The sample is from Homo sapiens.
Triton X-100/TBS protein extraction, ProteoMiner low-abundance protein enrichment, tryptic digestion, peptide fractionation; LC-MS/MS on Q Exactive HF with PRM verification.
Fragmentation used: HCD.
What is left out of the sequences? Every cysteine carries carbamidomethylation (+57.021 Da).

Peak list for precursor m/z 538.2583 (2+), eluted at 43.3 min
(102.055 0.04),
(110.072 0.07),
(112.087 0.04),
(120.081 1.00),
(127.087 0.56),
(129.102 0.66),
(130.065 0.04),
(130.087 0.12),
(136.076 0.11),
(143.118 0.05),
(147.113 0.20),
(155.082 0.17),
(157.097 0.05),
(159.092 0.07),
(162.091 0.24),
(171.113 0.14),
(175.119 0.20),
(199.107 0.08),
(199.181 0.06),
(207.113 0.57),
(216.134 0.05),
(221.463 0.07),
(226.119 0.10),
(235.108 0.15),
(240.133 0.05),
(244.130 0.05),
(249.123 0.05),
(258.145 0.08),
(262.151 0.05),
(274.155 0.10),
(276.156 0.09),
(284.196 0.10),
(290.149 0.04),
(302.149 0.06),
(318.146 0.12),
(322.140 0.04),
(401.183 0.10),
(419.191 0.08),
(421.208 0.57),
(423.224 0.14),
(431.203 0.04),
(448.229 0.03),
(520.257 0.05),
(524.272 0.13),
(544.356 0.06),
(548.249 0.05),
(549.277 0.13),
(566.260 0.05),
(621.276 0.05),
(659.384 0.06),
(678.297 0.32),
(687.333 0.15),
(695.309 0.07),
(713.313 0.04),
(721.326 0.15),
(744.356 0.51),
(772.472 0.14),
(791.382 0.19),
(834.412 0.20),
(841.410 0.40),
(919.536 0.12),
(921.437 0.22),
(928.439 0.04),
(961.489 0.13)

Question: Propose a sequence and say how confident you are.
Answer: FSPGYTFEK - 0.99

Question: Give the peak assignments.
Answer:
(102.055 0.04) E immonium,
(110.072 0.07) ?,
(112.087 0.04) ?,
(120.081 1.00) F immonium,
(127.087 0.56) internal-PG-CO,
(129.102 0.66) y1-H2O,
(130.065 0.04) ?,
(130.087 0.12) y1-NH3,
(136.076 0.11) Y immonium,
(143.118 0.05) ?,
(147.113 0.20) y1,
(155.082 0.17) internal-PG,
(157.097 0.05) ?,
(159.092 0.07) ?,
(162.091 0.24) ?,
(171.113 0.14) ?,
(175.119 0.20) ?,
(199.107 0.08) ?,
(199.181 0.06) ?,
(207.113 0.57) a2,
(216.134 0.05) ?,
(221.463 0.07) ?,
(226.119 0.10) ?,
(235.108 0.15) b2,
(240.133 0.05) ?,
(244.130 0.05) ?,
(249.123 0.05) internal-TF,
(258.145 0.08) y2-H2O,
(262.151 0.05) ?,
(274.155 0.10) ?,
(276.156 0.09) y2,
(284.196 0.10) ?,
(290.149 0.04) ?,
(302.149 0.06) ?,
(318.146 0.12) internal-PGY,
(322.140 0.04) internal-GYT,
(401.183 0.10) ?,
(419.191 0.08) internal-PGYT,
(421.208 0.57) y7++,
(423.224 0.14) y3,
(431.203 0.04) ?,
(448.229 0.03) ?,
(520.257 0.05) ?,
(524.272 0.13) y4,
(544.356 0.06) ?,
(548.249 0.05) ?,
(549.277 0.13) ?,
(566.260 0.05) internal-PGYTF,
(621.276 0.05) ?,
(659.384 0.06) ?,
(678.297 0.32) ?,
(687.333 0.15) y5,
(695.309 0.07) ?,
(713.313 0.04) ?,
(721.326 0.15) ?,
(744.356 0.51) y6,
(772.472 0.14) ?,
(791.382 0.19) ?,
(834.412 0.20) ?,
(841.410 0.40) y7,
(919.536 0.12) ?,
(921.437 0.22) ?,
(928.439 0.04) y8,
(961.489 0.13) ?